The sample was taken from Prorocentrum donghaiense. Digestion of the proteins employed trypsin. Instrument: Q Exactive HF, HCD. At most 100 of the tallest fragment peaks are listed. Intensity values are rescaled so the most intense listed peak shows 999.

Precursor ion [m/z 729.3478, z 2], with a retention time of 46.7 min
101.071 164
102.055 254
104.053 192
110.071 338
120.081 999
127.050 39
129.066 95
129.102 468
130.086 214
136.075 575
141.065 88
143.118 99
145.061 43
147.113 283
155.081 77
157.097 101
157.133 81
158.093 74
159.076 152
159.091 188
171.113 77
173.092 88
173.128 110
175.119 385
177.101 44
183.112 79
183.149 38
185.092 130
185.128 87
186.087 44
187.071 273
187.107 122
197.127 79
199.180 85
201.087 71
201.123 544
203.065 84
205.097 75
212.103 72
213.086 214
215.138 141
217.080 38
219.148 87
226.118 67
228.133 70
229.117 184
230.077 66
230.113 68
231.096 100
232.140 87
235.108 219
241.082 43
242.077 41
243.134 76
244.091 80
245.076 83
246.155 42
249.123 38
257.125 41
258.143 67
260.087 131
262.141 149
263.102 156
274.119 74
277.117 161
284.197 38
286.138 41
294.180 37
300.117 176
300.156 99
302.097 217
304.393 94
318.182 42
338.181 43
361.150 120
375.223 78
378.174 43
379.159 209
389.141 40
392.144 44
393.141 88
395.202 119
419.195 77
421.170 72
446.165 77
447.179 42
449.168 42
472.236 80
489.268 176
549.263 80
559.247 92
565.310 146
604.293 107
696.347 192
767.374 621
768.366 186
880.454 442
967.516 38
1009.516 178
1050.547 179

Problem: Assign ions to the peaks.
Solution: y1 +R at 175.119; y2 +G at 232.140; y3 +Y at 395.202; y5 +AV at 565.310; y6 +M at 696.347; y7 +A at 767.374; y9 +EI at 1009.516; b2 +GE at 187.071; b3 +D at 302.097; b4 +F at 449.168; y1-NH3 at 158.093; y3-NH3 at 378.174; a2 at 159.076; a4 at 421.170; internal AMA at 274.119; internal EDF at 392.144; E immonium at 102.055; M immonium at 104.053; F immonium at 120.081; Y immonium at 136.075

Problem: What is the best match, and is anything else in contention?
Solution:
1. GEDFEIAMAVYGR - fairly high